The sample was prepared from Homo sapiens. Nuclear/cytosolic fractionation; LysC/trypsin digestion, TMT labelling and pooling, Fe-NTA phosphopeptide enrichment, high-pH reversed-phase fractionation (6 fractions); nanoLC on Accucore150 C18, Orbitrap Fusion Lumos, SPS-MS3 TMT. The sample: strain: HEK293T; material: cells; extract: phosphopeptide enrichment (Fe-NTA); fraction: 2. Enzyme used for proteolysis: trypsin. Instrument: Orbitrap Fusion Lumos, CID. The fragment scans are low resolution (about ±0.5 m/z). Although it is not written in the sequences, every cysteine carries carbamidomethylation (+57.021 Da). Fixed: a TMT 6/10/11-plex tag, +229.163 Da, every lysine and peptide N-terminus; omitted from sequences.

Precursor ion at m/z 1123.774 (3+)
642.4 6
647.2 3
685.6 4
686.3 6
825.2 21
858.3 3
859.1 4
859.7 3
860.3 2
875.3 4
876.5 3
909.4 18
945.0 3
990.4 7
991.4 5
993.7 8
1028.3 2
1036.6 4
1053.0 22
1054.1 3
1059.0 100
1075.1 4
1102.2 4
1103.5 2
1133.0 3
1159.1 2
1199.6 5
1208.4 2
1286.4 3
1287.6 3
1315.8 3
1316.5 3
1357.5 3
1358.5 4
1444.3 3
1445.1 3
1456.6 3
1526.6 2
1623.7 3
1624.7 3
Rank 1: SQSDLDDQHDYDS(ph)VAS(ph)DEDTDQEPLR, leaning; alternatively SQSDLDDQHDYDS(ph)VASDEDT(ph)DQEPLR, doubtful
Same sequence; the site is what is uncertain.
Taxon: Homo sapiens
Peak annotations (top candidate): 642.4 -> y5, 647.2 -> b4, 875.3 -> b6, 990.4 -> b7, 825.2 -> b12++, 993.7 -> b15++, 1286.4 -> y11-H3PO4, 1357.5 -> y12-H3PO4, 1456.6 -> y13-H3PO4, 859.1 -> b13-H3PO4++, 909.4 -> b14-H3PO4++, 1444.3 -> b23-H3PO4++, 991.4 -> b7 M+1